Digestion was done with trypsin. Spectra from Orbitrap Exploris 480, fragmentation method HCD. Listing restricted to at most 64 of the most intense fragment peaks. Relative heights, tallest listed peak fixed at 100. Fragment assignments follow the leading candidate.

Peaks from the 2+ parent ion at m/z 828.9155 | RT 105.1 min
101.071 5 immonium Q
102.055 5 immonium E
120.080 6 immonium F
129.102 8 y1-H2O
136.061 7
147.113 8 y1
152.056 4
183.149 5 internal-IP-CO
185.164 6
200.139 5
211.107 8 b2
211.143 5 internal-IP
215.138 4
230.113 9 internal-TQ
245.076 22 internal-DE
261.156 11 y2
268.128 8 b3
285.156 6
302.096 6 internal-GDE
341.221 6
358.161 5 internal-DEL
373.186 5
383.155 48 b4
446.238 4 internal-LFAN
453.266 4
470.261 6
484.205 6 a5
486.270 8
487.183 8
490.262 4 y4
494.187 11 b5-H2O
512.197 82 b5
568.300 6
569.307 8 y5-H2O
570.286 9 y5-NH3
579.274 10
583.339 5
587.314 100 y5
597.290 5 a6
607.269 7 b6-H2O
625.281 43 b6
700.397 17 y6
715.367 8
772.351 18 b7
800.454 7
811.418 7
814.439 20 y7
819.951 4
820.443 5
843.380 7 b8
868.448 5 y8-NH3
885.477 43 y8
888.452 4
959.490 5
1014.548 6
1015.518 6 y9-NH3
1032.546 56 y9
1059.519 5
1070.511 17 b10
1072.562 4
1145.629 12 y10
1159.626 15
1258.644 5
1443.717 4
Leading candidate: LN[Ammonia-loss]GDELFANIPTQNK (confidence 70%)
Measured neutral mass: 1655.816 Da